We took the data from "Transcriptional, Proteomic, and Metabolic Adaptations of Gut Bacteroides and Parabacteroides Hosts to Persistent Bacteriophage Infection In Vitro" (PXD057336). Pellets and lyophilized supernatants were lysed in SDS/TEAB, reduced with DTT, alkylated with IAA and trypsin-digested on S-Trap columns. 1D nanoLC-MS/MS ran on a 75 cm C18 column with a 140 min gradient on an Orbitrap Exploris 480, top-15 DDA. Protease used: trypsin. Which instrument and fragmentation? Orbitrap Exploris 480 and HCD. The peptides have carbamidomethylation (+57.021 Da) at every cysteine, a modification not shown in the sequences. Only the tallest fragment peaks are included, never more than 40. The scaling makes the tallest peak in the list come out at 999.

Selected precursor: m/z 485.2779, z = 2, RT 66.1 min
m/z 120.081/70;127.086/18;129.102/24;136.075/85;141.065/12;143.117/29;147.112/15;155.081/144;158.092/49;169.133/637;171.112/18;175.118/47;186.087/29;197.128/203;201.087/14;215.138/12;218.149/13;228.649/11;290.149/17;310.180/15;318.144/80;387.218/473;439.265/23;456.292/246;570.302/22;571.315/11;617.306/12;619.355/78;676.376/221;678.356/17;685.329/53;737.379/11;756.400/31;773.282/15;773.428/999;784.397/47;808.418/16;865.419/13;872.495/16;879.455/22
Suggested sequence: PVPGYPALR
P(correct): 99%
Calculated mass: 968.5444 Da
Mass error: -3.2 ppm
Cleavages seen: 6 of 8
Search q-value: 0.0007
Cleavage: one end was not made by the enzyme
Ions assigned:
m/z 120.081/70 <none>;127.086/18 <int(PG-CO)>;129.102/24 <none>;136.075/85 <imm Y>;141.065/12 <none>;143.117/29 <none>;147.112/15 <none>;155.081/144 <int(PG)>;158.092/49 <y1-NH3>;169.133/637 <a2>;171.112/18 <none>;175.118/47 <y1>;186.087/29 <none>;197.128/203 <b2>;201.087/14 <none>;215.138/12 <none>;218.149/13 <none>;228.649/11 <y4++>;290.149/17 <none>;310.180/15 <y5++>;318.144/80 <int(PGY)>;387.218/473 <y7++>;439.265/23 <y4-NH3>;456.292/246 <y4>;570.302/22 <none>;571.315/11 <none>;617.306/12 <none>;619.355/78 <y5>;676.376/221 <y6>;678.356/17 <none>;685.329/53 <none>;737.379/11 <none>;756.400/31 <y7-NH3>;773.282/15 <none>;773.428/999 <y7>;784.397/47 <none>;808.418/16 <none>;865.419/13 <none>;872.495/16 <y8>;879.455/22 <none>